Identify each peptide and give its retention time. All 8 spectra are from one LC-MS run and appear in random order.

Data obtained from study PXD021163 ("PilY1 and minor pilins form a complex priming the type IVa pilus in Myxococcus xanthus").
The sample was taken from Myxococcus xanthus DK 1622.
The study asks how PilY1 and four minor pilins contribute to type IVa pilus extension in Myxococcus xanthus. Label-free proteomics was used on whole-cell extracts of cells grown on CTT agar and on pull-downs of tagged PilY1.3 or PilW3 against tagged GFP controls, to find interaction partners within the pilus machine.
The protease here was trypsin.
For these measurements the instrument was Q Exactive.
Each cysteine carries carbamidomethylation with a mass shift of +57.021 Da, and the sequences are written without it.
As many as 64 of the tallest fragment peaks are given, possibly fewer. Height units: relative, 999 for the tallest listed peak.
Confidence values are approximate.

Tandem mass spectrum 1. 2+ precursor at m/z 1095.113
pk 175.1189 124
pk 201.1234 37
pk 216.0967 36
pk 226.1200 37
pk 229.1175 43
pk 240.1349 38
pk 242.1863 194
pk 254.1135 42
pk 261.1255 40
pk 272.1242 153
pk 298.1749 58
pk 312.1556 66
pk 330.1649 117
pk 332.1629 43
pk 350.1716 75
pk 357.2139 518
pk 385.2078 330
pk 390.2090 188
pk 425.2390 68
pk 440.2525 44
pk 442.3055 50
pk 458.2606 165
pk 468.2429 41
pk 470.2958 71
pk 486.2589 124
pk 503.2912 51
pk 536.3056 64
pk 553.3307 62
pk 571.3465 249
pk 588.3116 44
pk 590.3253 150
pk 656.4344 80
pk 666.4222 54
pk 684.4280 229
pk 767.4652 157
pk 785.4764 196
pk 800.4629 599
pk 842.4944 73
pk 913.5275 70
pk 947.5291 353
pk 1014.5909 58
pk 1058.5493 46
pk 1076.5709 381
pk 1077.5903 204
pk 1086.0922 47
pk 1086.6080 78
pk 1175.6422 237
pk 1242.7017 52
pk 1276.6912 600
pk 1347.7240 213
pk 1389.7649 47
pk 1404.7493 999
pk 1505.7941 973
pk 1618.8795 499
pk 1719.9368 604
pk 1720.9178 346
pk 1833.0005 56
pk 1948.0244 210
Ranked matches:
  IKDITLTGATVEFPLSITNR	99%
Explained peaks: 1404.7493 y13, 1505.7941 y14, 1719.9368 y16, 1276.6912 y11, 800.4629 y7, 357.2139 b3, 1618.8795 y15, 1076.5709 y9, 947.5291 y8, 571.3465 b5, 1175.6422 y10, 684.4280 b6, 1347.7240 y12, 1948.0244 y18, 785.4764 b7, 242.1863 b2, 390.2090 y3, 458.2606 int(KDIT), 767.4652 b7-H2O, 590.3253 y5, 175.1189 y1, 330.1649 int(DIT), 656.4344 a6, 1086.6080 parent-NH3++, 842.4944 b8, 470.2958 b4, 913.5275 b9, 312.1556 int(DIT-H2O), 553.3307 b5-H2O, 1014.5909 b10, 298.1749 int(PLS), 1833.0005 y17, 666.4222 b6-H2O, 1242.7017 b12, 503.2912 y4, 442.3055 a4, 1389.7649 b13, 229.1175 int(DI), 201.1234 int(TV), 216.0967 int(TN)
RT (min): 55.8

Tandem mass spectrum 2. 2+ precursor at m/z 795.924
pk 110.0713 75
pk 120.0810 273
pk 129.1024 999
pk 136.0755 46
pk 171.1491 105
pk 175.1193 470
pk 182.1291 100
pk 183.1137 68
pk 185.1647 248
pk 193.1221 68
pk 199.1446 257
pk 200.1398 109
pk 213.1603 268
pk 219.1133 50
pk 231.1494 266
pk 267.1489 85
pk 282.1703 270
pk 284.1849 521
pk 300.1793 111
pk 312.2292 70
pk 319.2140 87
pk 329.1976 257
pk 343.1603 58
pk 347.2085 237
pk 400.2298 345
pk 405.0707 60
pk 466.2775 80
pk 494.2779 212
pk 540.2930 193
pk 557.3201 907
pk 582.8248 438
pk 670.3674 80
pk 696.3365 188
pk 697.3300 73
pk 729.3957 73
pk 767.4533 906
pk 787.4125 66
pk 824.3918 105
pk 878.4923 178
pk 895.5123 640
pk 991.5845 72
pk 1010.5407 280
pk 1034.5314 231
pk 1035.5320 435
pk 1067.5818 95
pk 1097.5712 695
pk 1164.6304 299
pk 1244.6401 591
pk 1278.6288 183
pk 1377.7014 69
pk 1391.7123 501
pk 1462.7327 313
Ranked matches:
  KAFFSDQPIPWVR	99%
Explained peaks: 557.3201 y4, 767.4533 y6, 1097.5712 y9, 895.5123 y7, 1244.6401 y10, 1391.7123 y11, 175.1193 y1, 1462.7327 y12, 1010.5407 y8, 120.0810 Imm-F, 329.1976 b3-H2O, 347.2085 b3, 1034.5314 b9, 494.2779 b4, 540.2930 y4-NH3, 696.3365 b6, 878.4923 y7-NH3, 200.1398 b2, 824.3918 b7, 182.1291 b2-H2O, 319.2140 a3, 183.1137 b2-NH3, 787.4125 parent-NH3++, 219.1133 int(AF)
RT (min): 49.1

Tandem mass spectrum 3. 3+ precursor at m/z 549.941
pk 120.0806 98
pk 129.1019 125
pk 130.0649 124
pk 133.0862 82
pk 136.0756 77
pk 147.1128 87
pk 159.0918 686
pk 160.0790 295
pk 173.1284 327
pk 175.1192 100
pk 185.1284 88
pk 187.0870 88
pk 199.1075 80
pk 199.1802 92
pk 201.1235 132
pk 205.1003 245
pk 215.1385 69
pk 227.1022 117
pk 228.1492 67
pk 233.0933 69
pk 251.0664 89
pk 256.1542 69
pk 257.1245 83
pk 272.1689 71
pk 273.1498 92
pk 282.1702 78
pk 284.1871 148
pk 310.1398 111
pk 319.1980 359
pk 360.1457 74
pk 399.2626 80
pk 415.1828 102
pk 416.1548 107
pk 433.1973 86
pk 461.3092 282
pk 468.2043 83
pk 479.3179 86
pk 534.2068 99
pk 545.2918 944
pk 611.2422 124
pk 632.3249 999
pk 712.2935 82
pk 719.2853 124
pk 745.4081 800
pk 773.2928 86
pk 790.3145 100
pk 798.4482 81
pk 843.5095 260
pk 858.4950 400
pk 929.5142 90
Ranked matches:
  MTWDNAALLSPETAK	99%
Explained peaks: 632.3249 y6, 545.2918 y5, 745.4081 y7, 159.0918 Imm-W, 858.4950 y8, 319.1980 y3, 205.1003 a2, 201.1235 y2-NH3, 129.1019 y1-H2O, 719.2853 b6, 227.1022 int(PE), 416.1548 int(WDN), 415.1828 int(SPET), 790.3145 b7, 534.2068 b4, 273.1498 y5++, 185.1284 int(AL), 147.1128 y1, 773.2928 b7-NH3, 257.1245 int(NAA), 199.1075 int(PE-CO), 233.0933 b2
RT (min): 45.6

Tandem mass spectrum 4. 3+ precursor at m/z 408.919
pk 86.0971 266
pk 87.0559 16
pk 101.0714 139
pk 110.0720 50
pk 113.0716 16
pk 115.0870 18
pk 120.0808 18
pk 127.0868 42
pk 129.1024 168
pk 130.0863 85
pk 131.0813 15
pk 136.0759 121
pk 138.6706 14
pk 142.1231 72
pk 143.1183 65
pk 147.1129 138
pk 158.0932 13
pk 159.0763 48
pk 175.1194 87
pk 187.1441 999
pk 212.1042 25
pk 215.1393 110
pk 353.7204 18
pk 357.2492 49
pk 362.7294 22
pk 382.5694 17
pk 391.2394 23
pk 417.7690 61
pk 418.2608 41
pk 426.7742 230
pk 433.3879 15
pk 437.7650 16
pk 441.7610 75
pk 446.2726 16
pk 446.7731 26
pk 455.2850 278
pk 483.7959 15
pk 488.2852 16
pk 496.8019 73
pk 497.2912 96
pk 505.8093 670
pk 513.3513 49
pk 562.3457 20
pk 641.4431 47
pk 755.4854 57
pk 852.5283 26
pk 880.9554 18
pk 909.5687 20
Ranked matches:
  TITGPNKRPLK	99%
Explained peaks: 187.1441 a2, 505.8093 y9++, 455.2850 y8++, 86.0971 Imm-L/I, 426.7742 y7++, 129.1024 y1-H2O, 147.1129 y1, 215.1393 b2, 497.2912 y9-NH3++, 130.0863 y1-NH3, 496.8019 y9-H2O++, 755.4854 y6, 357.2492 y3, 513.3513 y4, 159.0763 int(TG), 641.4431 y5, 418.2608 y7-NH3++, 446.7731 y8-NH3++, 212.1042 int(PN), 562.3457 y10++, 909.5687 y8, 87.0559 Imm-N, 131.0813 int(TG-CO)
RT (min): 6.6

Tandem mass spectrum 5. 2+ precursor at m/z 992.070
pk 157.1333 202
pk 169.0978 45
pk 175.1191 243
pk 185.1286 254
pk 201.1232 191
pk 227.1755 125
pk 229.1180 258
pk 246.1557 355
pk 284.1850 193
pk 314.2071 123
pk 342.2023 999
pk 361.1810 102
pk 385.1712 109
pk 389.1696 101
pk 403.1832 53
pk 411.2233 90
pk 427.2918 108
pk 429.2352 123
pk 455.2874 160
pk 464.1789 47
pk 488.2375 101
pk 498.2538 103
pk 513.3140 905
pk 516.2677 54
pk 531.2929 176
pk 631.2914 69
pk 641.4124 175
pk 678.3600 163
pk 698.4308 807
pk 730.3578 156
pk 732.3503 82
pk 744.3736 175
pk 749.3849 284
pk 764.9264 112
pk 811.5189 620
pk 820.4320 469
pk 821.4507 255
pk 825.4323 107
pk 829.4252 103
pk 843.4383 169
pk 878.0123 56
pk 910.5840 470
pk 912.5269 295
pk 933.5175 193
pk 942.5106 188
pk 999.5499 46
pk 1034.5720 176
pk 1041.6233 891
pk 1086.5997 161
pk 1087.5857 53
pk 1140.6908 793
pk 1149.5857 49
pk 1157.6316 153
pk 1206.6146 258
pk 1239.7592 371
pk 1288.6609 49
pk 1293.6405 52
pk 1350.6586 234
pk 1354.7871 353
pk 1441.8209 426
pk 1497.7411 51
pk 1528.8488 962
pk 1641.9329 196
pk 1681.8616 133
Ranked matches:
  LDIISSDVVMVLGKPQIR	99%
Explained peaks: 342.2023 b3, 1528.8488 y14, 513.3140 y4, 1041.6233 y9, 698.4308 y6, 1140.6908 y10, 811.5189 y7, 910.5840 y8, 1441.8209 y13, 1239.7592 y11, 1354.7871 y12, 229.1180 b2, 175.1191 y1, 1641.9329 y15, 201.1232 a2, 942.5106 b9, 641.4124 y5, 744.3736 b7, 843.4383 b8, 455.2874 b4, 227.1755 int(II), 429.2352 int(DIIS), 314.2071 a3, 764.9264 y14++, 427.2918 a4, 825.4323 b8-H2O, 389.1696 int(SSDV), 878.0123 y16++, 403.1832 int(ISSD)
RT (min): 58.7

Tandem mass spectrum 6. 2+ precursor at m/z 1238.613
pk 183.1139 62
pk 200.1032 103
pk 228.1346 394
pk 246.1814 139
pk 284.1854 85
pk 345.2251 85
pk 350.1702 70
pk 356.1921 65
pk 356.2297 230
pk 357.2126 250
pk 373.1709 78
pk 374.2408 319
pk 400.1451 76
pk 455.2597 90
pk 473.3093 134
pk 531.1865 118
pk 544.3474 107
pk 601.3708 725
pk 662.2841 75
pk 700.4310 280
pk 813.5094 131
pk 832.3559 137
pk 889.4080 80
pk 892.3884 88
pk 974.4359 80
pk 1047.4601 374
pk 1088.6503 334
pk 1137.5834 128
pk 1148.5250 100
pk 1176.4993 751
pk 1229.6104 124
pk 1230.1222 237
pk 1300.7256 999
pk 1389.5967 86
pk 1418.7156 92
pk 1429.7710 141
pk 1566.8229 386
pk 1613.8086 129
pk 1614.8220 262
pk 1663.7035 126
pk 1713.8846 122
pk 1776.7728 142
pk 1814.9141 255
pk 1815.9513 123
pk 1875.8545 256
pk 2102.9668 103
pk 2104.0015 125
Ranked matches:
  SDGGTMLTFHEPDGFALVGAVQVK	99%
Explained peaks: 1300.7256 y13, 1176.4993 b11, 601.3708 y6, 228.1346 int(VQ), 1566.8229 y15, 1047.4601 b10, 1088.6503 y11, 374.2408 y3, 700.4310 y7, 1875.8545 b18, 1814.9141 y17, 357.2126 y3-NH3, 1230.1222 parent-NH3++, 356.2297 y3-H2O, 1776.7728 b17, 1429.7710 y14, 246.1814 y2, 832.3559 b16++, 473.3093 y4, 813.5094 y8, 1137.5834 y22++, 1663.7035 b16, 1229.6104 parent-H2O++, 1713.8846 y16, 531.1865 b6-H2O, 544.3474 y5, 2102.9668 b21, 892.3884 b9-H2O, 400.1451 b5-H2O, 662.2841 b7, 356.1921 int(GAVQ)
RT (min): 57.0

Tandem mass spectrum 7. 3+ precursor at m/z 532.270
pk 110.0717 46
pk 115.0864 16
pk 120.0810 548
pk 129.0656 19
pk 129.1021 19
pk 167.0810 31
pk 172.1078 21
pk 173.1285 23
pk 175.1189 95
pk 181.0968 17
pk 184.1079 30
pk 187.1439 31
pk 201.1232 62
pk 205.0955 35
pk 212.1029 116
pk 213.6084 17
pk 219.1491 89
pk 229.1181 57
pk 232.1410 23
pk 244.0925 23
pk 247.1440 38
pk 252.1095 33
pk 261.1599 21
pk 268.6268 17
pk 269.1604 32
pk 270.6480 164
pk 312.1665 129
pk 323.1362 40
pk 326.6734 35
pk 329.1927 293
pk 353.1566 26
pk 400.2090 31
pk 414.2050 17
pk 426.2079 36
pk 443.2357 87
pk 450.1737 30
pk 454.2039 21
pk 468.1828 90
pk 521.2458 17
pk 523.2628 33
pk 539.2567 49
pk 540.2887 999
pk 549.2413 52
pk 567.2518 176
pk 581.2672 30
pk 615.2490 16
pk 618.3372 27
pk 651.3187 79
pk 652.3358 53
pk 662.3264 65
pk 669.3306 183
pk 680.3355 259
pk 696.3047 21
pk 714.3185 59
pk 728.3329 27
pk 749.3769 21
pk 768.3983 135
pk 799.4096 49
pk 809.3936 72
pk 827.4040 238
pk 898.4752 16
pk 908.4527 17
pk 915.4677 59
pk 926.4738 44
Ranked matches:
  GGHTDVLFVEPNPGR	99%
Explained peaks: 540.2887 y5, 120.0810 Imm-F, 329.1927 y3, 680.3355 b7, 827.4040 b8, 669.3306 y6, 567.2518 b6, 270.6480 y5++, 768.3983 y7, 312.1665 y3-NH3, 212.1029 int(PN), 175.1189 y1, 468.1828 b5, 219.1491 int(FV-CO), 443.2357 y4, 651.3187 y6-H2O, 809.3936 b8-H2O, 662.3264 b7-H2O, 201.1232 int(VE-CO), 915.4677 y8, 229.1181 int(VE), 549.2413 b6-H2O, 539.2567 a6, 799.4096 a8, 110.0717 Imm-H, 926.4738 b9, 247.1440 int(FV), 426.2079 y4-NH3, 523.2628 y5-NH3, 252.1095 b3, 184.1079 int(PN-CO), 450.1737 b5-H2O, 353.1566 b4, 232.1410 y2, 261.1599 int(LF), 414.2050 b8++, 213.6084 y4-NH3++, 898.4752 a9
RT (min): 31.5

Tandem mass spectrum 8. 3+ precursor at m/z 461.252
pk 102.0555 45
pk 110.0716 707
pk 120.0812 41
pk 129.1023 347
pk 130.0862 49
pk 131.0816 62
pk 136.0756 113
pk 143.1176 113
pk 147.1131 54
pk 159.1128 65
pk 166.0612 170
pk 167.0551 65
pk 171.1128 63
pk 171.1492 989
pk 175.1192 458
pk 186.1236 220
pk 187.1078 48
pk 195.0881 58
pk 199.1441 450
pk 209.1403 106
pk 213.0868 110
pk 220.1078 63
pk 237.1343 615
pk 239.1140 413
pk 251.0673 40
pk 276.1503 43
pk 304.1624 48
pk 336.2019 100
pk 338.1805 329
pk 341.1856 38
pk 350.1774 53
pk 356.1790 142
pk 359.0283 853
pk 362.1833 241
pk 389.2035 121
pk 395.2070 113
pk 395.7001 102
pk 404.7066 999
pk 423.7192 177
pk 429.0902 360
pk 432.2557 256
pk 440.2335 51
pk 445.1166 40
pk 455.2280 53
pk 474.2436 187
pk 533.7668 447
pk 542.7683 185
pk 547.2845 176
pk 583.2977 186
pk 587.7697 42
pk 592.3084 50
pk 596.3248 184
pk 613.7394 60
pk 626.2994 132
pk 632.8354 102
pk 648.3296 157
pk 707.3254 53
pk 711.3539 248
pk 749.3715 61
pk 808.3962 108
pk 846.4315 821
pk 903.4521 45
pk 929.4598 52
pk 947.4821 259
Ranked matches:
  VVVHTPTTDKER	99%
Explained peaks: 171.1492 a2, 846.4315 y7, 110.0716 Imm-H, 237.1343 int(VH), 175.1192 y1, 199.1441 b2, 533.7668 y9-H2O++, 239.1140 int(HT), 338.1805 int(VHT), 947.4821 y8, 432.2557 y3, 362.1833 y9+++, 474.2436 y8++, 583.2977 y10-H2O++, 542.7683 y9++, 423.7192 y7++, 547.2845 y4, 648.3296 y5, 395.2070 y10+++, 209.1403 int(VH-CO), 632.8354 y11-H2O++, 336.2019 int(VVH), 749.3715 y6, 929.4598 y8-H2O, 592.3084 y10++, 304.1624 y2, 102.0555 Imm-E
RT (min): 7.0